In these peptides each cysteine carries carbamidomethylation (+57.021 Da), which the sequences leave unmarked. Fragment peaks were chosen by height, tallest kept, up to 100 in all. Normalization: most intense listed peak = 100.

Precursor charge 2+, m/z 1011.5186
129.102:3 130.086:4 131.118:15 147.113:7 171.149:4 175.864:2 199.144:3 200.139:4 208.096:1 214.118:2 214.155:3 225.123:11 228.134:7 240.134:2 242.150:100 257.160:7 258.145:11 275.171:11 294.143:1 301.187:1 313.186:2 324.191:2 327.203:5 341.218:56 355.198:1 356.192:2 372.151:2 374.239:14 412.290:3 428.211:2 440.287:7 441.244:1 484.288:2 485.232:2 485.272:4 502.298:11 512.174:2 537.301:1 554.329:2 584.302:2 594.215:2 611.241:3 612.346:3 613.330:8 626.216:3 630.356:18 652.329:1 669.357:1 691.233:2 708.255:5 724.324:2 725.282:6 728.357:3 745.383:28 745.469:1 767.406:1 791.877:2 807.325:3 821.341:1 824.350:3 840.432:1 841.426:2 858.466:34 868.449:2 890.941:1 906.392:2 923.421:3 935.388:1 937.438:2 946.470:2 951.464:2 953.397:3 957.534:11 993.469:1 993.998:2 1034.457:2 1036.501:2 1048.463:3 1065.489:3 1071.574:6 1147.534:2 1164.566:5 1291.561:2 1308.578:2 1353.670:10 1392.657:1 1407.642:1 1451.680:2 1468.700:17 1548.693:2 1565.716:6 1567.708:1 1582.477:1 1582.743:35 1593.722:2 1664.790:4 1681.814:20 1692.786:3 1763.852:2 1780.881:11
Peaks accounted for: 147.113 [y1] | 275.171 [y2] | 374.239 [y3] | 502.298 [y4] | 630.356 [y5] | 745.383 [y6] | 858.466 [y7] | 957.534 [y8] | 1071.574 [y9] | 1353.670 [y12] | 1468.700 [y13] | 1582.743 [y14] | 791.877 [y14++] | 1681.814 [y15] | 1780.881 [y16] | 890.941 [y16++] | 242.150 [b2] | 341.218 [b3] | 440.287 [b4] | 554.329 [b5] | 669.357 [b6] | 1065.489 [b10] | 1164.566 [b11] | 129.102 [y1-H2O] | 130.086 [y1-NH3] | 257.160 [y2-H2O] | 258.145 [y2-NH3] | 484.288 [y4-H2O] | 485.272 [y4-NH3] | 613.330 [y5-NH3] | 728.357 [y6-NH3] | 1451.680 [y13-NH3] | 1565.716 [y14-NH3] | 1664.790 [y15-NH3] | 1763.852 [y16-NH3] | 225.123 [b2-NH3] | 324.191 [b3-NH3] | 537.301 [b5-NH3] | 652.329 [b6-NH3] | 1048.463 [b10-NH3] | 1147.534 [b11-NH3] | 214.155 [a2] | 412.290 [a4] | 171.149 [internal-VV-CO] | 199.144 [internal-VV] | 200.139 [internal-QV-CO] | 214.118 [internal-VN] | 228.134 [internal-QV] | 313.186 [internal-VVN] | 327.203 [internal-QVV] | 356.192 [internal-QQV] | 372.151 [internal-DQQ] | 428.211 [internal-VVND] | 441.244 [internal-QVVN] | 485.232 [internal-LDQQ]
Match: IQVVNDNGQ[Ammonia-loss]NVLDQQVQK (uncertain) / IQVVNDN[Ammonia-loss]GQNVLDQQVQK (outside chance)
Neutral mass: 2021.023 Da

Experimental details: Sample details: organism: Brassica napus; material: rapeseed protein isolate; extract: alkaline extraction, acid precipitation, soluble at pH 7.2, ultrafiltration 3 kDa. Digested with trypsin. Spectra were acquired by HCD fragmentation; the instrument was Orbitrap Exploris 480.